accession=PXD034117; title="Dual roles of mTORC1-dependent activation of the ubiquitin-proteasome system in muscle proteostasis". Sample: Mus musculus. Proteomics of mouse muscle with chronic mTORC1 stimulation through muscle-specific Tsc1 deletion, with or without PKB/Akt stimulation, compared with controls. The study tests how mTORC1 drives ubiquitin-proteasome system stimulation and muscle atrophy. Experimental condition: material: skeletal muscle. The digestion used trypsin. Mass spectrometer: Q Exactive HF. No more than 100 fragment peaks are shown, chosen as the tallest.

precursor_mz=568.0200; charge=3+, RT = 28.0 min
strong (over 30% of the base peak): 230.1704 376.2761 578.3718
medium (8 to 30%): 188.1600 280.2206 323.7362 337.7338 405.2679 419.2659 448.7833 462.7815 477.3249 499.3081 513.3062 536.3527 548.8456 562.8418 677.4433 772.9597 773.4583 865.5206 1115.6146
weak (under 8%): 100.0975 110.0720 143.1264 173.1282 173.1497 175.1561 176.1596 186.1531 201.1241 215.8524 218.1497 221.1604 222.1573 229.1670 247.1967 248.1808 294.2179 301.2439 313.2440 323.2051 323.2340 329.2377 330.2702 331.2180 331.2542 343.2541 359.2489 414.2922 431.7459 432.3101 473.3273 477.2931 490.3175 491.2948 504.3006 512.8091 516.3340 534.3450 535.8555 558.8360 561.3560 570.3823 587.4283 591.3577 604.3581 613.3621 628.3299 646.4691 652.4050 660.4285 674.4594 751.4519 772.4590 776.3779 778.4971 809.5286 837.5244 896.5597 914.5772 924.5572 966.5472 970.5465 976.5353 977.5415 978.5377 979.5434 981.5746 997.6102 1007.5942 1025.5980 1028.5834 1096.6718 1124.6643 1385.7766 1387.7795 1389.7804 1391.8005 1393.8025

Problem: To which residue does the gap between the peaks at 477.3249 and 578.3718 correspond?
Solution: The two peaks differ by 101.0469; this matches threonine (T), residue mass 101.0477.

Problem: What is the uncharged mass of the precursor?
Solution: 1701.038 Da, from (m/z − 1.00728) × 3.

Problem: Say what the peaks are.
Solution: cleaved tag at 230.1704, b1^2 at 294.2179, b2^2 at 337.7338, y1-NH3 at 359.2489, y1 at 376.2761, b3^2 at 419.2659, b4^2 at 462.7815, y2 at 477.3249, b5-H2O^2 at 504.3006, b5^2 at 513.3062, b6^2 at 562.8418, y3 at 578.3718, b1 at 587.4283, b7-H2O^2 at 604.3581, b7^2 at 613.3621, a2 at 646.4691, b2 at 674.4594, y4 at 677.4433, a3 at 809.5286, b3 at 837.5244, y6 at 865.5206, a4 at 896.5597, b4 at 924.5572, a5 at 997.6102, b5-H2O at 1007.5942, b5 at 1025.5980, y7 at 1028.5834, a6 at 1096.6718, y8 at 1115.6146, b6 at 1124.6643

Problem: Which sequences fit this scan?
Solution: [TMT6plex]-K[TMT6plex]SYSTVTTK[TMT6plex], probability 0.99

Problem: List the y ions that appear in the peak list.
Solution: y1, y2, y3, y4, y6, y7 and y8.

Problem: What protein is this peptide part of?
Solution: Titin (Ttn, A2ASS6), residues 22701 to 22709.

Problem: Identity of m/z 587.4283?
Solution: The ion b1 gives the peak at m/z 587.4283; it corresponds to the first residue (K), charge 1+.

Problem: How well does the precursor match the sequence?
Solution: The mass error is +5.9 ppm, as the calculated m/z is 568.0167.